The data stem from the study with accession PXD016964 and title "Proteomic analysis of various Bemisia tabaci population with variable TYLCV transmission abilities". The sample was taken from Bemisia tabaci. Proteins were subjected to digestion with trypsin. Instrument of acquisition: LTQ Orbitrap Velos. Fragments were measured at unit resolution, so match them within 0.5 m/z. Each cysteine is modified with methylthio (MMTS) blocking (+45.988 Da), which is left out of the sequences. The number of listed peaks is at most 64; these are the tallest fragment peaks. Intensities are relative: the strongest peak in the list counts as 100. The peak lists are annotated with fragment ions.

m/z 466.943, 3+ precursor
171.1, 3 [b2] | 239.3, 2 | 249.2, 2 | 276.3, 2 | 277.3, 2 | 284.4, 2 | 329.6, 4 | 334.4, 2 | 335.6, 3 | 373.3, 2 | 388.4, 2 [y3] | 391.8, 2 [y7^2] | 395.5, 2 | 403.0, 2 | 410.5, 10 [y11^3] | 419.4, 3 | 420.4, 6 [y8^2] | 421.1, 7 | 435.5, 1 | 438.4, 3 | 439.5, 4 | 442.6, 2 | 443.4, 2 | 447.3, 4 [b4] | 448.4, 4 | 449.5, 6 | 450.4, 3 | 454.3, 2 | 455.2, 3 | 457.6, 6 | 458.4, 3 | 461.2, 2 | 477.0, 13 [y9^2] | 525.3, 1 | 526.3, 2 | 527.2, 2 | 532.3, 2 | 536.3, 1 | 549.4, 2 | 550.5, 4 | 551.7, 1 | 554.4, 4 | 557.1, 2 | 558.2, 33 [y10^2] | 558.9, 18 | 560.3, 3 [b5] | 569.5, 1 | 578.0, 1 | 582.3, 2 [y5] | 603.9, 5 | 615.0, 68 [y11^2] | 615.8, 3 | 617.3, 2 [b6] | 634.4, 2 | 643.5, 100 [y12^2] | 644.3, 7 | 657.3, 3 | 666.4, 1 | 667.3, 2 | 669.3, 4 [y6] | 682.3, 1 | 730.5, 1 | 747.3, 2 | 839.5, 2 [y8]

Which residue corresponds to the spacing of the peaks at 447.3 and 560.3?
Delta = 113.0; match: leucine or isoleucine (L/I) (residue mass 113.1).

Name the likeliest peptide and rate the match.
LGLYLGLSGHQLK [99%]